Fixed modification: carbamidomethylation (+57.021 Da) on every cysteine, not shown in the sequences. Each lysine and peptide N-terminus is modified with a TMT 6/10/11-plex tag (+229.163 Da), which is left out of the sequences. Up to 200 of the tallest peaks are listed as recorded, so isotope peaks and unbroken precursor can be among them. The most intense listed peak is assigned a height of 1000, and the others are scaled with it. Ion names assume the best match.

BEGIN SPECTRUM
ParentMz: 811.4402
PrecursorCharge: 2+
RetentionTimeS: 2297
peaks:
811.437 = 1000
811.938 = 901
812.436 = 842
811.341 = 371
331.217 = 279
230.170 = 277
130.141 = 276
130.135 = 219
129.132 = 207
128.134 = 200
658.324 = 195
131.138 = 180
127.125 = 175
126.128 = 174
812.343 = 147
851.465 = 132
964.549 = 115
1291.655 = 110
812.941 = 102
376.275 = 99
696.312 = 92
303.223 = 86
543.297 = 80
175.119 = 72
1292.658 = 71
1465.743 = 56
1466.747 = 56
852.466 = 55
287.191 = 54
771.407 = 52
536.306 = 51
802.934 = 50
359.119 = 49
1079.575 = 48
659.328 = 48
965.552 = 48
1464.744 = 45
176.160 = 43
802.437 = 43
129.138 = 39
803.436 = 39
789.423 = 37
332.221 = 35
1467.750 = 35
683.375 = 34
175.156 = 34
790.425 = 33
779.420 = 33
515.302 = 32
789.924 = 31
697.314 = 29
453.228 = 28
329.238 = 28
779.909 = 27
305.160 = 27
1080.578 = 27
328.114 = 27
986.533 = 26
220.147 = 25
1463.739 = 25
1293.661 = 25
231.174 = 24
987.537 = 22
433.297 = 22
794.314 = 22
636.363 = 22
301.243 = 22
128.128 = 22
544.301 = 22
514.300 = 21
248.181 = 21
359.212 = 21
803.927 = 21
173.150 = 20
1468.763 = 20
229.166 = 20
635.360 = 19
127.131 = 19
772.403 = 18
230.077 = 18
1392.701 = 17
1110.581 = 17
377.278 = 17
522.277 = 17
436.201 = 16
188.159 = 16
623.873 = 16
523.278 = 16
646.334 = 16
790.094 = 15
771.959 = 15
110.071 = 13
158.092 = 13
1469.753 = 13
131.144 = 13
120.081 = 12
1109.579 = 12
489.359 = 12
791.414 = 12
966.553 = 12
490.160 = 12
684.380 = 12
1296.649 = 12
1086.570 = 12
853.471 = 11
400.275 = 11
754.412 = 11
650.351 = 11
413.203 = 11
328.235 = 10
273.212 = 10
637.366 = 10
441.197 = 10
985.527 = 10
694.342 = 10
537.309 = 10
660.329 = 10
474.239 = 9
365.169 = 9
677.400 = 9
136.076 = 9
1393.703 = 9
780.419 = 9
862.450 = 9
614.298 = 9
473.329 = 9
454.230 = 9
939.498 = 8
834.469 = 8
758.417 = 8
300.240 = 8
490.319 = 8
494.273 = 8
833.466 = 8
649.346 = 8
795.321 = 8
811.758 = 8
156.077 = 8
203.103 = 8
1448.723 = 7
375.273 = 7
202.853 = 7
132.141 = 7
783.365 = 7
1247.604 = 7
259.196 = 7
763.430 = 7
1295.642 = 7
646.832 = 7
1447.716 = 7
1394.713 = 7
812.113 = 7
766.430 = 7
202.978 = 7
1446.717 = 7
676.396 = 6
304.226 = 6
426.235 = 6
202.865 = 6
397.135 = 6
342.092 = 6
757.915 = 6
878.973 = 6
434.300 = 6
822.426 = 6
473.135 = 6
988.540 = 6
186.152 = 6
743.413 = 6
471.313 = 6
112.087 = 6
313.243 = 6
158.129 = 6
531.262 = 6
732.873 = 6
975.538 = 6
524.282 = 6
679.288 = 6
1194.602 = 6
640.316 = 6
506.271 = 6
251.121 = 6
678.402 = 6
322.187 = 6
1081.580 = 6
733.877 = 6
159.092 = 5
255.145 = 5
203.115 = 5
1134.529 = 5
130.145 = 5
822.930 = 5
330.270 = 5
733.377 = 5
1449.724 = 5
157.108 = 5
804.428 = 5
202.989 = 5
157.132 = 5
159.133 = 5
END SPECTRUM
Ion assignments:
120.081	immonium F
126.128	tag reporter
127.125	tag reporter
127.131	tag reporter
128.128	tag reporter
128.134	tag reporter
129.132	tag reporter
129.138	tag reporter
130.135	tag reporter
130.141	tag reporter
130.145	tag reporter
131.138	tag reporter
131.144	tag reporter
132.141	tag reporter iso1
230.170	intact tag
231.174	intact tag iso1
303.223	a1
304.226	a1 iso1
328.114	int(PDD)
331.217	b1
332.221	b1 iso1
376.275	y1
377.278	y1 iso1
400.275	a2
426.235	y5++
441.197	int(PDDL)
515.302	a3
536.306	y2
537.309	y2 iso1
543.297	b3
544.301	b3 iso1
640.316	b4-H2O
646.334	y9++
646.832	y9++ iso1
658.324	b4
659.328	b4 iso1
660.329	b4 iso2
683.375	y3
684.380	y3 iso1
743.413	a5
754.412	y4
771.407	b5
802.437	precursor-H2O++
802.934	precursor-H2O++ iso1
803.436	precursor-H2O++ iso2
811.437	precursor++
811.938	precursor++ iso1
812.436	precursor++ iso2
812.941	precursor++ iso3
851.465	y5
852.466	y5 iso1
853.471	y5 iso2
939.498	b7
964.549	y6
965.552	y6 iso1
966.553	y6 iso2
1079.575	y7
1080.578	y7 iso1
1081.580	y7 iso2
1086.570	b8
1194.602	y8
1291.655	y9
1292.658	y9 iso1
1293.661	y9 iso2
Ranking:
- TPDDLPAFCK - 0.99
Molecular formula: C67[13C]8H118N14[15N]2O21S
Calculated monoisotopic mass: 1620.8587 Da
Intensity explained: 73%
Bonds covered: 9 of 9
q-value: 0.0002
Taxon: Oceanidesulfovibrio marinus
Stretches of unproven order: none

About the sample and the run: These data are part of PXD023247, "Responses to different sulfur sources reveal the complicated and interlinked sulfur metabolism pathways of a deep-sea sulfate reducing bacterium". Origin (species): Oceanidesulfovibrio marinus. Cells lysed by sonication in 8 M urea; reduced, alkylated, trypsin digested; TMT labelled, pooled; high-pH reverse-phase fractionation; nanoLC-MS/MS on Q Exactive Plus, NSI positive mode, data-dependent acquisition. Conditions of this sample: run type: fraction series; strain: CS1; material: cells. The protein sample was treated with trypsin for digestion. Spectra were acquired by HCD fragmentation; the instrument was Q Exactive Plus.